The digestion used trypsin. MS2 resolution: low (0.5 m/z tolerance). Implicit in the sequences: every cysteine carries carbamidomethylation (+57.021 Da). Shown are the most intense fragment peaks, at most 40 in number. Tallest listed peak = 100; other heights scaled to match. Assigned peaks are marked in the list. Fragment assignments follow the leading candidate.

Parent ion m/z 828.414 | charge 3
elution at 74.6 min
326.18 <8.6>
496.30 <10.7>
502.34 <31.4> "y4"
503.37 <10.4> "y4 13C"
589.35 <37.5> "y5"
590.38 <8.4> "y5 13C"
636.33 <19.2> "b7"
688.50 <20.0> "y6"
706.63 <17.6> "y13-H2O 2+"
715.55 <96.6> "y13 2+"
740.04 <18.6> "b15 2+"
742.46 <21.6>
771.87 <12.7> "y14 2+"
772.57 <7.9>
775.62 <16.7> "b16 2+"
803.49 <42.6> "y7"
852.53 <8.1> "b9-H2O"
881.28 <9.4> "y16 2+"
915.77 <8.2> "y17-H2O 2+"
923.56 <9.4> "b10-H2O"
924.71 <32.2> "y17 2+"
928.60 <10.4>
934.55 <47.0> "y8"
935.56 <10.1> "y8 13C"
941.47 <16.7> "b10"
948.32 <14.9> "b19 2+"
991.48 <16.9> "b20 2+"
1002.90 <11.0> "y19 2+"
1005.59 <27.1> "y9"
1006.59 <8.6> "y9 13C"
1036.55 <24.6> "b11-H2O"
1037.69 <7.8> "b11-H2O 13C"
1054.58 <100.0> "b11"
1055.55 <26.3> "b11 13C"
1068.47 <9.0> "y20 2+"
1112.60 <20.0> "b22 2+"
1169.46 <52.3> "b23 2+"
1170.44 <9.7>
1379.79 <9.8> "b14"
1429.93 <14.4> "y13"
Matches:
* SGGFMGVSFAIPIDVAMDVSNQLK 99%
Modified residues: none
Chemical formula: C110H175N27O34S2
Share of listed intensity explained: 92%
Backbone bonds with an ion: 15 of 23
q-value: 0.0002
Neutral mass: 2482.220 Da
Order not fixed by the main ion series: S1-F4, G6-V7, F9-A10, P12-D14, N21-Q22